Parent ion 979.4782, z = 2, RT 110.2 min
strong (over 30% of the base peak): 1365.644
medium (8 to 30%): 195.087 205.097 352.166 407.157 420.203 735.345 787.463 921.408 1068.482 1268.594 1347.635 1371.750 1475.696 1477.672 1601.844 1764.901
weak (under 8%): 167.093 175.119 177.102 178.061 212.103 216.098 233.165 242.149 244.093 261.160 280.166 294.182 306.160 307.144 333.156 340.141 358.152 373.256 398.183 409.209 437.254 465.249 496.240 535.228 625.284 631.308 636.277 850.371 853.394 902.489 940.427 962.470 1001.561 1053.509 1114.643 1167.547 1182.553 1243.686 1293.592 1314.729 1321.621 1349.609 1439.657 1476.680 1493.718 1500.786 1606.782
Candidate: GFFIQPTVFADVTDNMR
Confidence in the match: almost certain, 99%
Mods: none
Elemental formula: C89H132N22O26S
Monoisotopic mass: 1956.9404 Da
Error: +0.7 ppm
Cleavages seen: 15 of 16
From protein: Aldehyde dehydrogenase domain-containing protein (g.37477, A0A1B6H0R1)
Measured neutral mass: 1956.942 Da
Peak identities: 1365.644 = y12, 352.166 = b3, 735.345 = y6, 1068.482 = y9, 420.203 = y3, 1475.696 = y13-H2O, 205.097 = b2, 921.408 = y8, 1347.635 = y12-H2O, 1268.594 = y11, 1477.672 = y13-NH3 isotope, 1476.680 = y13-NH3, 233.165 = int. FI-CO, 850.371 = y7, 1167.547 = y10, 175.119 = y1, 1493.718 = y13, 177.102 = a2, 636.277 = y5, 1606.782 = y14, 631.308 = int. PTVFAD, 437.254 = a4, 261.160 = int. FI, 535.228 = y4, 242.149 = int. IQ, 465.249 = b4, 306.160 = y2
Likely co-fragmented peptide: GHYTEGAELVDSVLDVVR [z=2] - 195.087 = b2, 358.152 = b3, 373.256 = y3, 787.463 = y7, 902.489 = y8, 1001.561 = y9, 1114.643 = y10, 1243.686 = y11, 1314.729 = y12, 1371.750 = y13, 1500.786 = y14, 1601.844 = y15, 1764.901 = y16

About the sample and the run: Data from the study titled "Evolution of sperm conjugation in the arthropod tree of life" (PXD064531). Sample details: organism: Cuerna striata; material: spermatostyles (pooled from several males); extract: SDS-PAGE gel slice, in-gel tryptic digest; fraction: gel slice 3. The protease here was trypsin. Data were collected on Orbitrap Fusion Lumos.